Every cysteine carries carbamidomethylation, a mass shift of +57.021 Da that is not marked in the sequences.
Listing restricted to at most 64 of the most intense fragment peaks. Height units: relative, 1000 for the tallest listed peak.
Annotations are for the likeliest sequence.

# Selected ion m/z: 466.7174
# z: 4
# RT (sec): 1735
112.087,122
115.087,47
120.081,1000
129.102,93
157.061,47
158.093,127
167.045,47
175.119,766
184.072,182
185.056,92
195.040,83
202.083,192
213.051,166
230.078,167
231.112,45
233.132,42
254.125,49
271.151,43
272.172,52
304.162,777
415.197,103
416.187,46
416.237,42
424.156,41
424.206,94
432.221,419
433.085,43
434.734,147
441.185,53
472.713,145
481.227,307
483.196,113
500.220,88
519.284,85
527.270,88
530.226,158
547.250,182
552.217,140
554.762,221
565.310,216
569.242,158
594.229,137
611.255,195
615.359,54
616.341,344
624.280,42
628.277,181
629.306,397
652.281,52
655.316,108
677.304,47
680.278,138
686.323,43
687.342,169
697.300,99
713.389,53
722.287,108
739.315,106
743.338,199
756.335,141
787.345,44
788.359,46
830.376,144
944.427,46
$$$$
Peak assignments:
mz,ion
175.119,y1 +R
304.162,y2 +E
432.221,y3 +Q
547.250,y4 +D
254.125,y6(3+) +GR
424.206,y7(2+) +S
481.227,y8(2+) +N
554.762,y9(2+) +F
230.078,b2 +ND
500.220,b4 +NR
628.277,b5 +Q
756.335,b6 +Q
158.093,y1-NH3
415.197,y3-NH3
530.226,y4-NH3
686.323,y5-NH3
743.338,y6-NH3
830.376,y7-NH3
944.427,y8-NH3
472.713,y8-NH3(2+)
213.051,b2-NH3
483.196,b4-NH3
611.255,b5-NH3
739.315,b6-NH3
202.083,a2
271.151,internal-NR
416.187,internal-SGRD
527.270,internal-NRQQ
112.087,immonium R-NH3
120.081,immonium F
Candidate peptides:
1. NDNRQQFNSGRDQER (99%)
Molecular formula: C72H114N30O29
Calculated mass: 1862.8368 Da
Precursor error: +2.0 ppm
Species: Homo sapiens
Residues the ladder does not order: N1-D2, N3-R4, G10-R11

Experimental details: The sample was prepared from Homo sapiens. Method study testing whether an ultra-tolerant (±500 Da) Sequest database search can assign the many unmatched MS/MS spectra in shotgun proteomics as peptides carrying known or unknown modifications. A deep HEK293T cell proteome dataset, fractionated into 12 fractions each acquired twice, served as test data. The sample: strain: HEK293T; material: cells; method: Q Exactive, data-dependent MS/MS. Digestion protease: trypsin. Acquired with HCD fragmentation.